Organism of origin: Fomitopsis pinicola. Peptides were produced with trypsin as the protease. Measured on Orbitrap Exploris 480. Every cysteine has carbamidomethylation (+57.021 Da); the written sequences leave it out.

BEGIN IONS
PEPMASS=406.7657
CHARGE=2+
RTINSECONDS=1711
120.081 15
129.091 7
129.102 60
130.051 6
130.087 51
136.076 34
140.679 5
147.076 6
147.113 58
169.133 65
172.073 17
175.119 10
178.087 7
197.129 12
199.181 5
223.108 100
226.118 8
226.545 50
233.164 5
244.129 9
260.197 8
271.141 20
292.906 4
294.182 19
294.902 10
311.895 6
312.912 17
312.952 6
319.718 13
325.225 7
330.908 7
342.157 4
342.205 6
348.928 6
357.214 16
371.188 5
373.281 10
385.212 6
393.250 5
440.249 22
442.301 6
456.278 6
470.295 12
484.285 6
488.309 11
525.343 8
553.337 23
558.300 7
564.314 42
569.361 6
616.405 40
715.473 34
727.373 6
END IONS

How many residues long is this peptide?
It has 7 residues.

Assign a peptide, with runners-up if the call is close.
PVKDIIK, 99%

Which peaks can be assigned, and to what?
129.102 (y1-18), 130.087 (y1-17), 147.113 (y1), 169.133 (a2), 197.129 (b2), 260.197 (y2), 325.225 (b3), 342.205 (internal-DII), 357.214 (internal-KDI), 373.281 (y3), 440.249 (b4), 470.295 (y4-18), 488.309 (y4), 525.343 (a5), 553.337 (b5), 616.405 (y5), 715.473 (y6)

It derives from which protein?
Voltage-gated potassium channel subunit beta-1 channel subunit beta-1 (DAEQUDRAFT_749630, A0A165SMP2, Daedalea quercina), residues 46 to 52; it is shared, with other genes numbering 4.

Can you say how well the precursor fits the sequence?
Against the calculated m/z of 406.7656, the error is +0.1 ppm.

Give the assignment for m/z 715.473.
Peak m/z 715.473 -> y6: the last 6 residues (VKDIIK), charge 1+.

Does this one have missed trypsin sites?
The sequence shows 1: after K3.